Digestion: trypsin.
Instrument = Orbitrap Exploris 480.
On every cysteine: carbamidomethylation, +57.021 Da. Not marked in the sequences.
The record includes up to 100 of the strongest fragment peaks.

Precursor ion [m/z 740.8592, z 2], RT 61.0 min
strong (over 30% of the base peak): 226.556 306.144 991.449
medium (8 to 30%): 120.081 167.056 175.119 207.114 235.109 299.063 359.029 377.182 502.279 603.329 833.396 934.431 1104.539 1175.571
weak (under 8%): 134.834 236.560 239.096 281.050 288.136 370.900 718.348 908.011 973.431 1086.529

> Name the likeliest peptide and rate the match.
SFAALGTDDTPMVR (prob. 99%)

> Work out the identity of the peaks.
y(1) at 175.12, y(4) at 502.28, y(5) at 603.33, y(6) at 718.35, y(8) at 934.43, y(9) at 991.45, y(10) at 1104.54, y(11) at 1175.57, b(2) at 235.11, b(3) at 306.14, b(4) at 377.18, y(9)-H2O at 973.43, y(10)-H2O at 1086.53, b(3)-H2O at 288.14, a(2) at 207.11, imm F at 120.08

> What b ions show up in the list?
b2, b3 and b4.

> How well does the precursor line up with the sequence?
m/z calculated: 740.8587. Resulting error: +0.7 ppm.